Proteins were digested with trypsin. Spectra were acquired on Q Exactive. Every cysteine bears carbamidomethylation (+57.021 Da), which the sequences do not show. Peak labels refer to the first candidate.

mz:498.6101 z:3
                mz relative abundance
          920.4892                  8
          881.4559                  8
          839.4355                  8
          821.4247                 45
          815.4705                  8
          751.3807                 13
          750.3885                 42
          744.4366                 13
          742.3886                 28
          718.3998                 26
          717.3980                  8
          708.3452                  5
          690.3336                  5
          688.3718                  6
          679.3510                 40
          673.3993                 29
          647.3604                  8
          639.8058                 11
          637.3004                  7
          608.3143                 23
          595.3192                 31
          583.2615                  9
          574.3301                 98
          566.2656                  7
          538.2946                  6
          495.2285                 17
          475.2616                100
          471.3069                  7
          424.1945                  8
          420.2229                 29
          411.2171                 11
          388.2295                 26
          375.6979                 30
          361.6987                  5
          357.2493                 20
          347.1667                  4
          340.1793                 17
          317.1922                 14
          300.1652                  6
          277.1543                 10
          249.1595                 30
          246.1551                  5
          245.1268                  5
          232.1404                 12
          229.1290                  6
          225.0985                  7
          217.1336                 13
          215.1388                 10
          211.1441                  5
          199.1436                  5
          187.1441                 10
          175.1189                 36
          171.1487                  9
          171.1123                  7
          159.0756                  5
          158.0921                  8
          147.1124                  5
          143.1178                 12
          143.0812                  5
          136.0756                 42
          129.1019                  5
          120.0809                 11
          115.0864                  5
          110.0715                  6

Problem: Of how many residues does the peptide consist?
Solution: Residues: 16.

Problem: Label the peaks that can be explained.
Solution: {"y_5": 475.2616, "y_6": 574.3301, "b_9": 821.4247, "b_8": 750.3885, "b_7": 679.3510, "y_1": 175.1189, "b_8²⁺": 375.6979, "y_7": 673.3993, "y_4": 388.2295, "b_6": 608.3143, "b_5": 495.2285, "b_7²⁺": 340.1793, "y_3": 317.1922, "y_8": 744.4366, "internal AV-CO": 143.1178, "b_9²⁺": 411.2171, "internal VV-CO": 171.1487, "b_10": 920.4892, "y_9": 815.4705, "b_4": 424.1945, "y_1-NH3": 158.0921, "internal AV": 171.1123, "b_2": 225.0985, "imm(H)": 110.0715, "y_2-NH3": 229.1290, "y_3-NH3": 300.1652, "internal AA": 143.0812, "internal VV": 199.1436, "y_2": 246.1551, "internal SA": 159.0756, "internal AA-CO": 115.0864}

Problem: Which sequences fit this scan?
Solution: SHQAALAAAVVSAAAR - 0.99